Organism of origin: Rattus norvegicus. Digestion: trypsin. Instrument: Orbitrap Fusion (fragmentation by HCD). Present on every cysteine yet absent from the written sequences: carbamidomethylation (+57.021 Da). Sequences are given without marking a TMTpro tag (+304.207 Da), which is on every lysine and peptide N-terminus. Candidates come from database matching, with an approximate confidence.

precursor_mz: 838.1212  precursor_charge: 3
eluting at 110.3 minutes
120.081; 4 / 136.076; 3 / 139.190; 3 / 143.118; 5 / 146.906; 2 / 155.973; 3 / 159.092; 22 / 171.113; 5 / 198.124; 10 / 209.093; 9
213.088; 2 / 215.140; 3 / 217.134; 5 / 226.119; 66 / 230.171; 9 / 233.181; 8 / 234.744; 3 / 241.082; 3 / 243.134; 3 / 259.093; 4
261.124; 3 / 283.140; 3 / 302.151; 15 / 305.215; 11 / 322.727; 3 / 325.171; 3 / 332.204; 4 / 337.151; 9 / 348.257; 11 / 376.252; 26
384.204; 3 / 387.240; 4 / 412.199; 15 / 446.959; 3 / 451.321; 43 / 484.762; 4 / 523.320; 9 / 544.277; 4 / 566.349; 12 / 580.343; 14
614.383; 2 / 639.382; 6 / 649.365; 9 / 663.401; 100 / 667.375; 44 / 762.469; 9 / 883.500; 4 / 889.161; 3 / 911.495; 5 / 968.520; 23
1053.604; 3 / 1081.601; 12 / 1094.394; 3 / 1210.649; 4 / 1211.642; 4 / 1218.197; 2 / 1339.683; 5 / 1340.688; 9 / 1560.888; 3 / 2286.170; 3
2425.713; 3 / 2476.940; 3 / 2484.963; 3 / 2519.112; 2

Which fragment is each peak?
451.321 y1+ +K | 566.349 y2+ +D | 663.401 y3+ +P | 332.204 y3++ | 762.469 y4+ +V | 376.252 b1+ +A | 523.320 b2+ +F | 580.343 b3+ +G | 667.375 b4+ +S | 911.495 b6+ +PF | 968.520 b7+ +G | 1081.601 b8+ +L | 1210.649 b9+ +E | 1339.683 b10+ +E | 649.365 b4-H2O+ | 348.257 a1+ | 639.382 a4+ | 883.500 a6+ | 1053.604 a8+ | 143.118 int(GL-CO) | 171.113 int(GL) | 198.124 int(PQ-CO) | 213.088 int(PD) | 215.140 int(LE-CO) | 226.119 int(PQ) | 241.082 int(EE-H2O) | 243.134 int(LE) | 259.093 int(EE) | 302.151 int(PFG) | 412.199 int(PQW) | 544.277 int(PFGLE) | 120.081 imm. F | 159.092 imm. W | 305.215 tag ion | 1211.642 b9+ isotope

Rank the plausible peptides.
#1 AFGSPFGLEEPQWVPDK (confidence 0.99)

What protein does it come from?
Zinc finger FYVE domain-containing protein 21 (Zfyve21, D3ZVP7), residues 29 to 45 (not unique: other genes encoding it, 1).

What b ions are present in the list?
b1, b2, b3, b4, b6, b7, b8, b9 and b10.

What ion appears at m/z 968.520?
Peak m/z 968.520 -> b7+: the first 7 residues (AFGSPFG), charge 1+.

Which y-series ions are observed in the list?
y1, y2, y3 and y4.